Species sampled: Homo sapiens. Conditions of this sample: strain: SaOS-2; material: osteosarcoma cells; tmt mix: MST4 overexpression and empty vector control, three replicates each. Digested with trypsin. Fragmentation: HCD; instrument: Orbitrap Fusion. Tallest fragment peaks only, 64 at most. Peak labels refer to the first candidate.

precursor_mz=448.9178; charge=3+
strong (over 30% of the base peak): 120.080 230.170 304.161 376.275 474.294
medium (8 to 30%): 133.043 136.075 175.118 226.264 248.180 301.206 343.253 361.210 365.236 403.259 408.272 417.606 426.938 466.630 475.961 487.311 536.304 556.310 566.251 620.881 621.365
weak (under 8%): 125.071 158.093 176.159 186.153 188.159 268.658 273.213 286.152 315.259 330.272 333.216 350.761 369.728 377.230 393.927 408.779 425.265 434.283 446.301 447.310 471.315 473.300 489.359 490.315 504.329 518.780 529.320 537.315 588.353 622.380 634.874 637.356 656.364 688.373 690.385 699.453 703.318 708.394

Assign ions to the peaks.
imm. F 120.080
imm. C(cam) 133.043
intact tag 230.170
y2²⁺ 268.658
a1 333.216
b1 361.210
y1 376.275
a2 446.301
b2 474.294
y2 536.304
b3 621.365
y3 637.356
b4-H2O 690.385
b4 708.394

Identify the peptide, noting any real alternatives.
[TMT6plex]-MLFSTC[Carbamidomethyl]K[TMT6plex]
Posterior probability: 98%
Could also be: none found

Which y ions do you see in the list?
y1, y2 and y3.